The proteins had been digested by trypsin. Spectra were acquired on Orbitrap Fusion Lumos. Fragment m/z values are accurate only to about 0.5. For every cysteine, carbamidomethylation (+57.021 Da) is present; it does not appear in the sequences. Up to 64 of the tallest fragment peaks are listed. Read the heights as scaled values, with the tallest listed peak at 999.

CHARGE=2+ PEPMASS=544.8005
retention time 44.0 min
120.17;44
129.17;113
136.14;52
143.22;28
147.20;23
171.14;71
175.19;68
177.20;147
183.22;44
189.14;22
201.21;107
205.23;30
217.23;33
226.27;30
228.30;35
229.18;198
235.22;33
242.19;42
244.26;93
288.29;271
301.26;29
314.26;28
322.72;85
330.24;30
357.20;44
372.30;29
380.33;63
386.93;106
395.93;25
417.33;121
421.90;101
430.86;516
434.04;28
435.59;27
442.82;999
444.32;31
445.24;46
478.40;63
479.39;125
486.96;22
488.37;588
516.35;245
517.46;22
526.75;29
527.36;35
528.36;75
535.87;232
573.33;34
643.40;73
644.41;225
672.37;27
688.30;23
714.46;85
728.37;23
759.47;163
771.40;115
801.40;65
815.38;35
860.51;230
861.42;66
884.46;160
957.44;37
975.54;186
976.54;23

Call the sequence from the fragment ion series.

The precursor appears at m/z 544.8005 with charge 2+; its neutral mass is 1087.586 Da.

y fragments, read from the C-terminus, starting with one water and one proton (19.018):
y1 175.19: +156.17 = R
y2 288.29: +113.10 = L/I
y3 417.33: +129.04 = E
y4 516.35: +99.02 = V
y5 644.41: +128.06 = K/Q
y6 759.47: +115.06 = D
y7 860.51: +101.04 = T
y8 975.54: +115.03 = D
Delta (MH+ - last y): 113.05 = L/I

b ions in order from the N-terminus, measured from a proton (1.007):
b2 229.18: +228.17 = a gap that may be D + L/I, or E + V, or M + P, or N + N (this step gives no order)
b3 330.24: +101.06 = T
b4 445.24: +115.00 = D
b5 573.33: +128.09 = K/Q
b6 672.37: +99.04 = V
b7 801.40: +129.03 = E
From the last b ion to the whole peptide (MH+ - H2O): 269.18 = a gap that may be L/I + R (this step gives no order)

The matching sequence is IDTDKVELR, which has a calculated mass of 1087.587 Da. The mass differences alone cannot distinguish L from I or K from Q.

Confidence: confident, 99%
Annotation: y1 at 175.19, y2 at 288.29, y3 at 417.33, y4 at 516.35, y5 at 644.41, y5^2+ at 322.72, y6 at 759.47, y6^2+ at 380.33, y7 at 860.51, y7^2+ at 430.86, y8 at 975.54, y8^2+ at 488.37, b2 at 229.18, b3 at 330.24, b4 at 445.24, b5 at 573.33, b6 at 672.37, b7 at 801.40, y7-H2O^2+ at 421.90, y8-H2O at 957.44, y8-H2O^2+ at 479.39, a2 at 201.21, p-H2O^2+ at 535.87, y4 13C at 517.46, y7 13C at 861.42, y8 13C at 976.54